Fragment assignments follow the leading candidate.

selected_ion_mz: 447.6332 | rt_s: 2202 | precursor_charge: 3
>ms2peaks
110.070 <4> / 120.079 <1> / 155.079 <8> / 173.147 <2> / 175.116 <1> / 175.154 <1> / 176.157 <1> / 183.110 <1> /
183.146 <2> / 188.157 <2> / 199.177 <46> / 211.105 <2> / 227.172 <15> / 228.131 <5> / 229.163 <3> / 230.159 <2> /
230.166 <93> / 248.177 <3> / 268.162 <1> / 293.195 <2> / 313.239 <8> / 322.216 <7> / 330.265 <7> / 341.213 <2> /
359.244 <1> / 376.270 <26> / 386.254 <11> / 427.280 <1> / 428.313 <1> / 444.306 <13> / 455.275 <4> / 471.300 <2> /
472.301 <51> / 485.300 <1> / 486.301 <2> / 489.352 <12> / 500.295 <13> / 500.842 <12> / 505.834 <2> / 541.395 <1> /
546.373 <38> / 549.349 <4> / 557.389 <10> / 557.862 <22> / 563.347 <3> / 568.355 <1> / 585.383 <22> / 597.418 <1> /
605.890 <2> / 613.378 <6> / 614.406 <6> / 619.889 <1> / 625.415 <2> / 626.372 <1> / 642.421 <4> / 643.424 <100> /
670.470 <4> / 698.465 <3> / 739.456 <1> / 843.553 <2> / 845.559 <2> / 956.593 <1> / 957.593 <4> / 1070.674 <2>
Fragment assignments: y1 (376.270), y2 (489.352), y3 (546.373), y4 (643.424), y4^2 (322.216), y5^2 (500.842), y6^2 (557.862), y7^2 (614.406), b2 (227.172), b3 (341.213), b4 (698.465), y1-NH3 (359.244), y4-H2O (625.415), y6-NH3^2 (549.349), y7-NH3^2 (605.890), a2 (199.177), a4 (670.470), int(PG) (155.079), int(LN) (228.131), int(PGL) (268.162), int(NK(+229.16)-CO) (444.306), int(NK(+229.16)) (472.301), int(LNK(+229.16)) (585.383), int(NK(+229.16)PG) (626.372), tag ion (230.166)
Best hit: ILNK(+229.16)PGLK(+229.16) (confidence 0.50); else LLNK(+229.16)PGLK(+229.16) (confidence 0.50)
Leucine and isoleucine cannot be told apart here.
Measured neutral mass: 1339.878 Da

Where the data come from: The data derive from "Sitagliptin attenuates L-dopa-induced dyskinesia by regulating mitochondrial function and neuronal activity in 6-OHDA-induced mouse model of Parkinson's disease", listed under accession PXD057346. Species: Mus musculus. The sample: run type: fraction series; material: striatum; mixed conditions: vehicle + L-dopa and sitagliptin + L-dopa; fraction: fraction 01. The digesting enzyme was trypsin. Precursors were fragmented using HCD; instrument: Orbitrap Exploris 240.